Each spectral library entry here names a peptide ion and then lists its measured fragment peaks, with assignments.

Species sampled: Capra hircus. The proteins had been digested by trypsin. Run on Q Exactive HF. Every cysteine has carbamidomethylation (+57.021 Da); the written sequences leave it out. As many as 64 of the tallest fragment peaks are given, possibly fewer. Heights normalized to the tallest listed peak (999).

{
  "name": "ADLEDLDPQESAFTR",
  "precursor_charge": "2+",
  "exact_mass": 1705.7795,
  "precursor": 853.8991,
  "masses": [120.08, 129.10, 136.08, 147.11, 157.13, 173.13, 175.12, 185.13, 199.11, 201.12, 215.14, 227.10, 243.13, 254.15, 262.15, 268.17, 276.17, 286.18, 289.10, 300.16, 311.17, 339.24, 355.16, 358.16, 367.23, 371.19, 383.19, 410.24, 423.23, 429.20, 468.23, 473.19, 479.26, 488.27, 494.27, 497.27, 526.21, 544.22, 567.21, 578.27, 581.30, 586.27, 630.32, 657.31, 662.31, 710.35, 776.37, 833.41, 904.43, 917.45, 935.46, 984.44, 986.52, 1047.43, 1050.48, 1064.46, 1097.53, 1163.57, 1177.54, 1259.62, 1278.60, 1323.63, 1365.62, 1407.64],
  "heights": [134, 173, 170, 108, 78, 135, 150, 116, 65, 141, 78, 147, 119, 72, 80, 324, 24, 171, 55, 161, 38, 49, 51, 163, 96, 76, 38, 55, 48, 59, 50, 66, 24, 23, 46, 45, 62, 84, 48, 24, 118, 39, 24, 38, 99, 64, 273, 71, 68, 44, 999, 29, 57, 22, 269, 140, 46, 79, 23, 133, 160, 216, 56, 47],
  "label": ["immonium F", "", "", "", "", "", "y1", "", "", "", "", "", "", "", "", "", "y2", "", "", "b3", "", "", "PQE internal", "DLE internal", "", "", "", "", "y3", "b4", "y8^2", "DLED internal", "", "", "y4", "", "b5-H2O", "b5", "", "", "y5", "", "", "b6", "", "y6", "", "", "", "y8-H2O", "y8", "", "", "", "y9", "", "", "y10", "", "", "y11", "", "", "y12"]
}
Conf.: 99%

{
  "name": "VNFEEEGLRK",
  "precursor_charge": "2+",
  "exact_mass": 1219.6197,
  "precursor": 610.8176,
  "masses": [86.10, 101.07, 102.06, 110.07, 120.08, 129.10, 136.08, 147.11, 169.10, 175.12, 183.11, 197.09, 201.12, 211.11, 214.12, 227.18, 234.12, 239.09, 245.08, 249.12, 277.12, 281.05, 285.01, 299.06, 316.16, 326.13, 335.18, 355.07, 360.22, 361.19, 373.08, 391.16, 406.16, 416.30, 418.99, 430.73, 445.21, 462.24, 473.32, 486.25, 504.26, 509.25, 552.77, 561.28, 566.77, 602.36, 620.34, 697.36, 713.39, 731.40, 745.85, 791.68, 842.43, 860.44, 877.44, 879.42, 894.47, 928.47, 989.50, 992.47, 1007.51, 1104.54, 1121.55, 1132.53],
  "heights": [883, 192, 283, 202, 531, 917, 299, 460, 205, 185, 347, 173, 523, 122, 736, 102, 151, 285, 118, 103, 85, 73, 280, 215, 92, 27, 26, 999, 72, 92, 30, 67, 25, 29, 43, 29, 36, 25, 183, 32, 236, 30, 108, 268, 39, 197, 38, 34, 72, 435, 23, 25, 74, 315, 23, 32, 35, 42, 25, 107, 436, 27, 86, 140],
  "label": ["immonium L/I", "", "immonium E", "", "immonium F", "y1-H2O", "", "y1", "", "", "", "b2-NH3", "", "", "b2", "", "", "", "", "FE-CO internal", "FE internal", "", "", "", "", "", "", "", "", "b3", "", "NFE internal", "FEE internal", "y3", "", "y7^2", "", "", "y4", "", "y8^2", "", "y9-NH3^2", "y9^2", "", "y5", "", "", "y6-H2O", "y6", "", "", "", "y7", "", "", "", "", "y8-H2O", "", "y8", "y9-NH3", "y9", ""]
}
Conf.: 99%

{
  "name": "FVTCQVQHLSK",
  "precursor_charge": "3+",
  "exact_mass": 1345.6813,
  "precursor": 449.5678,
  "masses": [101.07, 104.05, 110.07, 119.08, 120.08, 129.10, 133.04, 136.08, 143.12, 147.11, 157.13, 173.13, 175.12, 185.13, 200.14, 207.11, 219.15, 228.13, 234.14, 244.17, 247.14, 251.15, 256.17, 262.09, 274.19, 289.10, 338.18, 347.23, 365.19, 373.26, 390.14, 411.73, 444.29, 469.22, 484.29, 489.21, 492.24, 500.26, 537.30, 550.78, 572.35, 594.33, 595.32, 612.35, 623.32, 632.37, 643.39, 649.30, 666.35, 711.41, 714.43, 767.39, 785.46, 822.45, 839.48, 999.50],
  "heights": [143, 99, 116, 135, 999, 434, 52, 342, 59, 221, 189, 50, 117, 181, 57, 36, 361, 35, 104, 28, 73, 36, 54, 100, 20, 21, 34, 45, 16, 22, 29, 15, 68, 17, 56, 16, 18, 46, 18, 72, 80, 17, 17, 41, 23, 17, 72, 36, 16, 44, 177, 28, 79, 36, 53, 17],
  "label": ["immonium Q", "", "immonium H", "", "immonium F", "y1-H2O", "immonium C(cam)", "", "", "y1", "", "", "", "", "QV-CO internal", "", "a2", "QV internal", "y2", "", "b2", "HL internal", "", "TC internal", "", "CQ internal", "HLS internal", "y3", "VQH internal", "", "TCQ internal", "y7-NH3^2", "", "", "y4", "VTCQ internal", "", "y8^2", "", "y9^2", "", "y5-H2O", "y5-NH3", "y5", "", "", "", "", "", "y6", "", "", "", "y7-NH3", "y7", "y8"]
}
Conf.: 99%

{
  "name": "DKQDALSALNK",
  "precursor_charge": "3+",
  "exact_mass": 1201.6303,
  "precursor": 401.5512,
  "masses": [84.08, 86.10, 102.06, 120.08, 129.10, 136.08, 143.12, 147.11, 157.13, 159.11, 173.13, 175.12, 185.09, 187.14, 199.18, 215.14, 226.12, 237.12, 244.13, 249.16, 258.14, 260.20, 261.16, 283.92, 288.20, 313.17, 313.67, 320.69, 327.17, 372.19, 374.24, 409.22, 432.26, 436.23, 445.28, 487.22, 496.26, 523.26, 532.31, 538.26, 543.32, 558.25, 575.31, 588.34, 626.34, 637.33, 671.38, 688.40, 766.37, 894.47],
  "heights": [260, 999, 70, 133, 460, 183, 62, 154, 66, 160, 58, 131, 102, 143, 68, 52, 59, 26, 48, 25, 25, 32, 92, 17, 16, 12, 40, 33, 13, 20, 35, 44, 14, 16, 31, 34, 49, 17, 89, 19, 20, 44, 22, 45, 15, 15, 27, 14, 38, 12],
  "label": ["immonium K-NH3", "immonium L/I", "", "", "y1-H2O", "", "", "y1", "", "", "", "", "", "", "", "", "b2-H2O", "", "b2", "", "y5-NH3^2", "", "y2", "", "", "", "", "", "b6-H2O^2", "b3", "y3", "", "", "", "y4", "b4", "", "", "y5", "", "", "b5", "", "", "", "", "", "", "", ""]
}
Conf.: 99%

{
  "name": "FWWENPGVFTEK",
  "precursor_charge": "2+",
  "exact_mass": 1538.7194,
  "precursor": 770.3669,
  "masses": [120.08, 129.10, 132.08, 136.08, 147.11, 159.09, 169.13, 175.09, 187.09, 201.12, 228.13, 233.13, 243.13, 254.15, 258.15, 261.16, 276.16, 306.16, 316.13, 334.15, 342.20, 360.16, 373.17, 377.20, 391.20, 401.22, 413.14, 430.17, 445.25, 473.24, 484.25, 502.20, 514.30, 520.24, 524.27, 560.32, 586.32, 595.28, 603.32, 623.34, 629.37, 631.31, 656.36, 680.36, 709.31, 735.37, 759.40, 777.41, 787.44, 839.42, 873.44, 891.46, 902.57, 916.49, 952.50, 968.44, 1003.49, 1020.50, 1063.56, 1066.59, 1164.60, 1206.58, 1227.72, 1327.66],
  "heights": [999, 289, 138, 388, 216, 593, 128, 700, 197, 181, 115, 80, 59, 75, 97, 70, 57, 499, 94, 482, 43, 114, 44, 89, 20, 22, 19, 26, 42, 21, 16, 21, 20, 33, 170, 17, 17, 26, 17, 17, 22, 51, 14, 43, 15, 15, 17, 427, 15, 26, 20, 180, 59, 71, 75, 17, 16, 137, 68, 22, 67, 265, 21, 52],
  "label": ["immonium F", "y1-H2O", "", "", "y1", "immonium W", "", "", "", "", "", "", "", "PGV internal", "y2-H2O", "", "y2", "a2", "WE internal", "b2", "", "", "WW internal", "y3", "", "PGVF internal", "", "WEN internal", "", "", "", "WWE internal", "", "b3", "y4", "", "", "y10-NH3^2", "", "y5", "", "PGVFTE internal", "", "y6", "", "", "y7-H2O", "y7", "", "", "y8-H2O", "y8", "", "", "", "", "", "y9", "", "", "", "y10", "", ""]
}
Conf.: 99%